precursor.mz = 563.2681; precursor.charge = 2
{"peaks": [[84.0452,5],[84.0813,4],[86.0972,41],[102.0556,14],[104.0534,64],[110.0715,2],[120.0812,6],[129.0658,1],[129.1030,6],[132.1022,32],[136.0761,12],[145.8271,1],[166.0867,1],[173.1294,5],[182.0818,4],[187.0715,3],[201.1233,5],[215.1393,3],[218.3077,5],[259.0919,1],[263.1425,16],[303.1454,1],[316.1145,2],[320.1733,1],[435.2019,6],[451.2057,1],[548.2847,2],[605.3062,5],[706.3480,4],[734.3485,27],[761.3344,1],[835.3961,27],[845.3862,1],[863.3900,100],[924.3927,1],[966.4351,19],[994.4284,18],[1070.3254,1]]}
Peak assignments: 132.1022 is y1, 263.1425 is y2, 320.1733 is b2, 435.2019 is b3, 548.2847 is b4, 605.3062 is b5, 734.3485 is b6, 863.3900 is b7, 994.4284 is b8, 303.1454 is b2-NH3, 845.3862 is b7-H2O, 835.3961 is a7, 966.4351 is a8, 187.0715 is int GE, 259.0919 is int EE, 316.1145 is int GEE, 84.0452 is imm. E-H2O, 86.0972 is imm. L/I, 102.0556 is imm. E, 104.0534 is imm. M, 136.0761 is imm. Y
Ranking: {"YRDIGEEML": "99%"}
Modifications: none | Elemental formula: C48H76N12O17S | Explained intensity: 88% | Backbone bonds with an ion: 7 of 8 | Residues whose order the peaks leave open: Y1-R2

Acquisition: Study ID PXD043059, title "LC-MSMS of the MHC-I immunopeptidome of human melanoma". The sample derives from Homo sapiens. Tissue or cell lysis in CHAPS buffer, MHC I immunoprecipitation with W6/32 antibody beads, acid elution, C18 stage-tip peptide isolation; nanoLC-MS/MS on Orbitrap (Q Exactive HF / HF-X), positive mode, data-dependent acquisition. Conditions of this sample: extract: MHC class I immunoprecipitated peptides. The experiment did not involve protease digestion of the sample.